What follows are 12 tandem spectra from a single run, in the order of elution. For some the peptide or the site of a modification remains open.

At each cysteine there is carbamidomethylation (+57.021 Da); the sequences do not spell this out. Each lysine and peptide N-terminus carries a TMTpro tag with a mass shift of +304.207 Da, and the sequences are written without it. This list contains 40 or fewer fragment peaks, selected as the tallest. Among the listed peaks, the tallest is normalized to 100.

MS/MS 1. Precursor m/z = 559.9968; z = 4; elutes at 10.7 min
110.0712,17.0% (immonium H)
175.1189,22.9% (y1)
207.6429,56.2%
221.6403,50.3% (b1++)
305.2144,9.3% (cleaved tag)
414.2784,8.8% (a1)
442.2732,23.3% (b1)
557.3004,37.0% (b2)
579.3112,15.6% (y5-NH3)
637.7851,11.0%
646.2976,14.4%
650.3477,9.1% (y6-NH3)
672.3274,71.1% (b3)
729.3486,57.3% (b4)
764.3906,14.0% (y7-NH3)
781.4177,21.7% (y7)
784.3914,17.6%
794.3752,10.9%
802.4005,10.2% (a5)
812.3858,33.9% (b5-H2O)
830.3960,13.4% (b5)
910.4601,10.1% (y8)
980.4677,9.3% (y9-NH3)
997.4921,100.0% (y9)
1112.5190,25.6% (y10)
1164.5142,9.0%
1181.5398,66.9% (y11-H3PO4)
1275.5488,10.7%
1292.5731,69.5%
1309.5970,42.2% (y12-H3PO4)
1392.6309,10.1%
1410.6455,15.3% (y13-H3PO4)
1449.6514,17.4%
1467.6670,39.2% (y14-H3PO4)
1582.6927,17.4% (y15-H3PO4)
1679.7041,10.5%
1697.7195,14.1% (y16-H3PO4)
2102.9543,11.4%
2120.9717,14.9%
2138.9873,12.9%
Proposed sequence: HDDGTQS[+79.9663]DSENAGAHRR, firm
Bond coverage: 10 of 16; Taxon: Mus musculus; Residues the ladder does not order: Q6-S7, N11-R16

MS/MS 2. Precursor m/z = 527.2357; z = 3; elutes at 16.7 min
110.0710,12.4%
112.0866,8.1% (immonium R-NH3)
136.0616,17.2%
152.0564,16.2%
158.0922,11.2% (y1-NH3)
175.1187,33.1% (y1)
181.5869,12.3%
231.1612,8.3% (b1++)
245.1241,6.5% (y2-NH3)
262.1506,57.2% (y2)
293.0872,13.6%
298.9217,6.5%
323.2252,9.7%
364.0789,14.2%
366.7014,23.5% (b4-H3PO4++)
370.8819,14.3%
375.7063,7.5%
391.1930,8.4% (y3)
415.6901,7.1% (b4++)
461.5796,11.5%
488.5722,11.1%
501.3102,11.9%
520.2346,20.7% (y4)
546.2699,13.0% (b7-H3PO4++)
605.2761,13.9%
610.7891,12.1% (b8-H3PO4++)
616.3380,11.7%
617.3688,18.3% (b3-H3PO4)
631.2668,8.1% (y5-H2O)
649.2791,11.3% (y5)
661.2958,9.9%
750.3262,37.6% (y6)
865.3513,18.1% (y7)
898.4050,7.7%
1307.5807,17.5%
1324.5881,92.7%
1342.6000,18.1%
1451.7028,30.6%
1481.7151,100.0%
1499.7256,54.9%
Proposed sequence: RSS[+79.9663]DTEEESR, fair; or RS[+79.9663]SDTEEESR, speculative
Taxon: Mus musculus

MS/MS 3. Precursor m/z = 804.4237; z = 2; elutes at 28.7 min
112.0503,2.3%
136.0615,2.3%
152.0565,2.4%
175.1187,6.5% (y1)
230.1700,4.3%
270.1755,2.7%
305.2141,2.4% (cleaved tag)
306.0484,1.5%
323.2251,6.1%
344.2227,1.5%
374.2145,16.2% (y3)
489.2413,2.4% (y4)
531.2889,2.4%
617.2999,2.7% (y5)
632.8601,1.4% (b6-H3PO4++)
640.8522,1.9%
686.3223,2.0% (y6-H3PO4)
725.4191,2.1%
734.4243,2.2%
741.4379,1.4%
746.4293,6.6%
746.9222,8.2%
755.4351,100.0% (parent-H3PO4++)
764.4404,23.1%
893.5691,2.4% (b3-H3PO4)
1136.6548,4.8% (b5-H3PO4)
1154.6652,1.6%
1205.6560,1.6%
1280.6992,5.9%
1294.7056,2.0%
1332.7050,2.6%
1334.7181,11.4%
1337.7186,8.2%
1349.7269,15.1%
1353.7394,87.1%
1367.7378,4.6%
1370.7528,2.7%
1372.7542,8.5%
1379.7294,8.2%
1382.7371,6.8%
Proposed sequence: SKS[+79.9663]QDQAR, fair; or S[+79.9663]KSQDQAR, speculative

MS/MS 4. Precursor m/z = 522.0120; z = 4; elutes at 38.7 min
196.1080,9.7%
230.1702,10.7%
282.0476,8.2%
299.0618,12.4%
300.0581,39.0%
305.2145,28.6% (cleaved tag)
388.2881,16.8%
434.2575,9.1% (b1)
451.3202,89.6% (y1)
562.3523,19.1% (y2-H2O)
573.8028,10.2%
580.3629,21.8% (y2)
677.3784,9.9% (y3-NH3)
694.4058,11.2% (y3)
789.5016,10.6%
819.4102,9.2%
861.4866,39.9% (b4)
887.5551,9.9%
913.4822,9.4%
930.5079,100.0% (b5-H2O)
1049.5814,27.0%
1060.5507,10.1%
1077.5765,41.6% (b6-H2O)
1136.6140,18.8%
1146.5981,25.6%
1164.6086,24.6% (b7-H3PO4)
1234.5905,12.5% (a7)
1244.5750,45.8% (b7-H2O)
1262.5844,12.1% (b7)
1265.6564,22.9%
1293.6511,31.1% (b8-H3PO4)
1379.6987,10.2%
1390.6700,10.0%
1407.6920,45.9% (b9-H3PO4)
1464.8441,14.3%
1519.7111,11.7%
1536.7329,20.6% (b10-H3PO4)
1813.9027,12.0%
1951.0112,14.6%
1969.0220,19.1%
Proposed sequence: ERRDSFS[+79.9663]ENEK, tentative; or ERRDS[+79.9663]FSENEK, tentative

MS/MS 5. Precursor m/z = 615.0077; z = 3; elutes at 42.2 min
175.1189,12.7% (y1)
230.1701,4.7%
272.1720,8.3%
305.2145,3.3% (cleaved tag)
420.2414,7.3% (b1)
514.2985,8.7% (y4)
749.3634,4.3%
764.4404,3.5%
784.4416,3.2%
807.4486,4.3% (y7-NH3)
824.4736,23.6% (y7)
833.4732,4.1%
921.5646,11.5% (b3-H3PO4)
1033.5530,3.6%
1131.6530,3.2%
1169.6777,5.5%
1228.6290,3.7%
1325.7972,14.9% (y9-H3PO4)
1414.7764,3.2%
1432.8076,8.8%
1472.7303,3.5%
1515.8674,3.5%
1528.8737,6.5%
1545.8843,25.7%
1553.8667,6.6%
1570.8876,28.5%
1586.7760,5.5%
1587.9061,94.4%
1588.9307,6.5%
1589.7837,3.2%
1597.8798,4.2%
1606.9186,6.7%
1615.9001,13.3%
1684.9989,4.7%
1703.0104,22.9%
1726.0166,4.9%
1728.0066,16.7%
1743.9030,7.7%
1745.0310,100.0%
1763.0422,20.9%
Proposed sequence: DKS[+79.9663]PGRPLER, good
Bond coverage: 4 of 9; Taxon: Mus musculus; Residues the ladder does not order: K2-S3, P4-R6, P7-E9

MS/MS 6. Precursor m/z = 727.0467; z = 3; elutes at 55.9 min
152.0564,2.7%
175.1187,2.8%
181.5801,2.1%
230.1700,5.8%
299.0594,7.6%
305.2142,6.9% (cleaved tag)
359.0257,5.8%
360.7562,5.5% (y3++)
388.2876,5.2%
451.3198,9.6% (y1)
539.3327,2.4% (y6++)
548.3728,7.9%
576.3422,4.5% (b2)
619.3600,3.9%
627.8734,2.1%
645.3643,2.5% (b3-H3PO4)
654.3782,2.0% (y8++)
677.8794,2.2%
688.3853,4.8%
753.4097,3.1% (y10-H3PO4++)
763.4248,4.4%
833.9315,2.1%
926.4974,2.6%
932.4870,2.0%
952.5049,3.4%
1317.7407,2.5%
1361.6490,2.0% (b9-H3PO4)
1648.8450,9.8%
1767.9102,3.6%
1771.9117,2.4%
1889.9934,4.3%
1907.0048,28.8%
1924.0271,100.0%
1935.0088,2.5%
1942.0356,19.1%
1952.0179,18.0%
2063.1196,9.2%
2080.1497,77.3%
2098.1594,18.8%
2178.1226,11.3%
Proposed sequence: RDS[+79.9663]ETEVEELRK, good
Bond coverage: 5 of 11; Taxon: Mus musculus; Residues the ladder does not order: R1-D2, S3-E4, T5-E6, V7-E9, L10-R11

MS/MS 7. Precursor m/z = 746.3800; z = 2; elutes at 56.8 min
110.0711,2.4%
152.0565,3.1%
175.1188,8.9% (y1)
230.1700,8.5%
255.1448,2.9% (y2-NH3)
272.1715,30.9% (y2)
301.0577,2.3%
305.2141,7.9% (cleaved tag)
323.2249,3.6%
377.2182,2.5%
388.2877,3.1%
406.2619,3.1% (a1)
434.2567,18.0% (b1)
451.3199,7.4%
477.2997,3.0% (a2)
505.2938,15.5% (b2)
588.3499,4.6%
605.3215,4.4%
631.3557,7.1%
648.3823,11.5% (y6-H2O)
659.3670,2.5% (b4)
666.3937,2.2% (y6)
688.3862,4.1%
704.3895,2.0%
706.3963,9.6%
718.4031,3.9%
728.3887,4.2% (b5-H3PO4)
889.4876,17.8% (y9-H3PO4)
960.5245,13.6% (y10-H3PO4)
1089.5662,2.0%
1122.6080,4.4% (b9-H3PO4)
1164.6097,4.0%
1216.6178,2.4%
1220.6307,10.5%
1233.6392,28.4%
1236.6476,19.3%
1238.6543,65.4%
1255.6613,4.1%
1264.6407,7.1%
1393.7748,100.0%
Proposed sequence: EAPGS[+79.9663]PPLSPR, fair; or EAPGSPPLS[+79.9663]PR, speculative
Taxon: Mus musculus

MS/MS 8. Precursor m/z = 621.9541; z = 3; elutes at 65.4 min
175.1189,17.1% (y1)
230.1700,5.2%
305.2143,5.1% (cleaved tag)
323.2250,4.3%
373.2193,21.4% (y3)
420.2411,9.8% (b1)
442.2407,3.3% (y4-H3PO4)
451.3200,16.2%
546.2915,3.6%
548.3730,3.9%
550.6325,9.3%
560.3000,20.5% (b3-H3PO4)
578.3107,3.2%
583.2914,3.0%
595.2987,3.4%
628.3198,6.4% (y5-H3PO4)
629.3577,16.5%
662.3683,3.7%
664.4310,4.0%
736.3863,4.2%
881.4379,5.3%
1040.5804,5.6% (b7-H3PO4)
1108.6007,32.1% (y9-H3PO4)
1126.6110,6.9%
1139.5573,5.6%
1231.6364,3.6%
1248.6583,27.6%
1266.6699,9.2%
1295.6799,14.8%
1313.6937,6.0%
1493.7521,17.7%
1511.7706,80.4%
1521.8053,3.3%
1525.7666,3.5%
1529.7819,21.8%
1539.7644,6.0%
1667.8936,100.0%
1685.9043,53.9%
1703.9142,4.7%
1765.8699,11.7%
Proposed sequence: DAS[+79.9663]PINRWS[+79.9663]PTR, good
Bond coverage: 3 of 11; Residues the ladder does not order: A2-S9, P10-T11

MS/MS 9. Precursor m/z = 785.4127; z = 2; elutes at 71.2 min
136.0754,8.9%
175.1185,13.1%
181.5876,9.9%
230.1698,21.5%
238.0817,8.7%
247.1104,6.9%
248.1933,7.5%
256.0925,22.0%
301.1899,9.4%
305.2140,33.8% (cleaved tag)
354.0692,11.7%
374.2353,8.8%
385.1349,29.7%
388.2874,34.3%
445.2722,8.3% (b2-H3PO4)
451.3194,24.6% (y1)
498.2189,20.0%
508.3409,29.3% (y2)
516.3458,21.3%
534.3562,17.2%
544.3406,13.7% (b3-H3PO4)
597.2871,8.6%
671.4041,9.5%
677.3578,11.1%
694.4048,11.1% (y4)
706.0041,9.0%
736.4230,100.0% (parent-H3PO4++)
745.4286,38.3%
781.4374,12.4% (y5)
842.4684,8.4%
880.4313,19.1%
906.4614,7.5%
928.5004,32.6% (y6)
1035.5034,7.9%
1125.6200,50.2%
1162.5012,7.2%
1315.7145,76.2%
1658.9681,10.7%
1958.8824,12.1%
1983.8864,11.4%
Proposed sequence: S[+79.9663]AVFSGEGK, firm
Bond coverage: 5 of 8; Taxon: Mus musculus; Residues the ladder does not order: S1-V3, G6-E7

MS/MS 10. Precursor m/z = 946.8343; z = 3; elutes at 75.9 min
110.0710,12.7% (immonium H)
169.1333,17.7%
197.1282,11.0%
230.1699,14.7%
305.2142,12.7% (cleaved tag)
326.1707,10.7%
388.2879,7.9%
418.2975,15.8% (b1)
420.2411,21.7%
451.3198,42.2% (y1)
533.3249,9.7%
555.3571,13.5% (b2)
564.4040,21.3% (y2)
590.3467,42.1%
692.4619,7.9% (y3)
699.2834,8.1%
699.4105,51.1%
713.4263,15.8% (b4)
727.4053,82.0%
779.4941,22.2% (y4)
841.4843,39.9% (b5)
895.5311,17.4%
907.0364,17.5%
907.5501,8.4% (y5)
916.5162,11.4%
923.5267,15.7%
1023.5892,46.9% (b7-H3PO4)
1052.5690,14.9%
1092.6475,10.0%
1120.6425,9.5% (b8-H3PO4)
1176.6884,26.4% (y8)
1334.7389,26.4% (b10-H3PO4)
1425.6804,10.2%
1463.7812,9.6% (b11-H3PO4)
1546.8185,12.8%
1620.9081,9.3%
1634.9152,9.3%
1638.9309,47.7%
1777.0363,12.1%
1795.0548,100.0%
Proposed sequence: LHSAQLS[+79.9663]PVDETPATQSQLK, firm
Bond coverage: 10 of 19; Taxon: Mus musculus; Residues the ladder does not order: S3-A4, L6-T12, P13-T15

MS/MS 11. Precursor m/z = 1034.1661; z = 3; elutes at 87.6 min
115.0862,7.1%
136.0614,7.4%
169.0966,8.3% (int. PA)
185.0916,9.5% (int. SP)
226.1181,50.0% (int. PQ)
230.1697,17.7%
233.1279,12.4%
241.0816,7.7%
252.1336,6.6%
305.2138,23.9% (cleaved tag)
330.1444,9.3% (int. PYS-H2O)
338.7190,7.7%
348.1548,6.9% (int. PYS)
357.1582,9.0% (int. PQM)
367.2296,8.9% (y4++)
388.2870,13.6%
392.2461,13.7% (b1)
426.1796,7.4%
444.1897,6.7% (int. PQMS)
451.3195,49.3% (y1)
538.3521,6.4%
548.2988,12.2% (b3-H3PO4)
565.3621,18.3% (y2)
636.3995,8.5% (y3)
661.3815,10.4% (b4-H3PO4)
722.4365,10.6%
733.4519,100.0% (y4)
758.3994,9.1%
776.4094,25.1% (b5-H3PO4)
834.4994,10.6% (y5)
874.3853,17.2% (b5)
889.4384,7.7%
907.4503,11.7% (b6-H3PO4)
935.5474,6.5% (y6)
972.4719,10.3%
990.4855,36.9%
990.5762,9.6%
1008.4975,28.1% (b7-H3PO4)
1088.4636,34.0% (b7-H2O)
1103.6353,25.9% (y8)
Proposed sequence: SSS[+79.9663]LDMTPYSTPQMSPATTPANK, tentative; or SS[+79.9663]SLDMTPYSTPQMSPATTPANK, tentative
Taxon: Mus musculus

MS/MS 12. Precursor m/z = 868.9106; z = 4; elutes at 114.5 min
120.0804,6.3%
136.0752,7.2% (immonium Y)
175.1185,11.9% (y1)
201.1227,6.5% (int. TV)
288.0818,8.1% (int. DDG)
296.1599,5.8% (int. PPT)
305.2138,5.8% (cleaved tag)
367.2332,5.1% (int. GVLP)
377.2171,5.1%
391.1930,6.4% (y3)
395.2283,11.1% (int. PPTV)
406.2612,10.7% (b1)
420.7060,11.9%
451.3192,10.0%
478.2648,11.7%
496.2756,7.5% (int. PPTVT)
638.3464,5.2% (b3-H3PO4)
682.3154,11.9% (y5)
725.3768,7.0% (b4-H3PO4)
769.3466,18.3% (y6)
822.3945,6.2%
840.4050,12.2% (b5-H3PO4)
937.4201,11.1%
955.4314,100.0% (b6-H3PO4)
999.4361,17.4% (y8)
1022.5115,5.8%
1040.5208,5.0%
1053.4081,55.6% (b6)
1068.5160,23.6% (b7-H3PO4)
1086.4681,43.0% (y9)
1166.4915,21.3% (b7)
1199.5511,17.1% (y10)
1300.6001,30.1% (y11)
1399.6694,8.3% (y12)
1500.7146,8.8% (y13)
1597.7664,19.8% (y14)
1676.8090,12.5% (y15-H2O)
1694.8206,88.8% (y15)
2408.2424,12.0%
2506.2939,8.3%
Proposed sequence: TYS[+79.9663]SDDILDDGVLPPTVTLSETSYQSER, fair; or TYSS[+79.9663]DDILDDGVLPPTVTLSETSYQSER, speculative
Taxon: Mus musculus

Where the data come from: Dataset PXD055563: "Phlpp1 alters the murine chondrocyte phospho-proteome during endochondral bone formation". Species of origin: Mus musculus. Sample details: material: chondrocytes; extract: phosphopeptide enriched (Fe-NTA); fraction: 10. enzyme=trypsin. For these measurements the instrument was Orbitrap Fusion Lumos.